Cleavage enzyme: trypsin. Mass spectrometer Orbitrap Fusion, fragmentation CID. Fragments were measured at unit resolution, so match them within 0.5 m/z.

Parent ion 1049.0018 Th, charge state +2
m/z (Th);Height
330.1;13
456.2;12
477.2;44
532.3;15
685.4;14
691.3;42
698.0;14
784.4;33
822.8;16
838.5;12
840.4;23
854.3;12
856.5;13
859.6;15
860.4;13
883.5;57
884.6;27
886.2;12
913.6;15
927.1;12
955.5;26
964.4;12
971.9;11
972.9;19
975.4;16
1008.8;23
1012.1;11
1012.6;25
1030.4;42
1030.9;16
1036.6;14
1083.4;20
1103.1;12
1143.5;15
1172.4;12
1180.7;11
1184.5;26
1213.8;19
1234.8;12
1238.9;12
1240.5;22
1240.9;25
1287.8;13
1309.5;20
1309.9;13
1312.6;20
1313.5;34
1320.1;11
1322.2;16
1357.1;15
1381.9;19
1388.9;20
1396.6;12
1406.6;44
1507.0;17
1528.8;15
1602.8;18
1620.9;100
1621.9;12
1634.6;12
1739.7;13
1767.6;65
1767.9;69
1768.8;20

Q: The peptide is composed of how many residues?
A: Number of residues: 19.

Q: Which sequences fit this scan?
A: AIDGISQVETQTYTLM(ox)PVD [very strong, 99%]

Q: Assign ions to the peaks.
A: y3 (330.1), y4 (477.2), b7 (685.4), y6 (691.3), b8 (784.4), y7 (854.3), b9 (913.6), y8 (955.5), y9 (1083.4), y10 (1184.5), y11 (1313.5), b13 (1406.6), b15-18 (1602.8), b15 (1620.9), b15 iso1 (1621.9), b16 (1767.9), b16 iso1 (1768.8)

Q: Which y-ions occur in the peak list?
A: y3, y4, y6, y7, y8, y9, y10 and y11.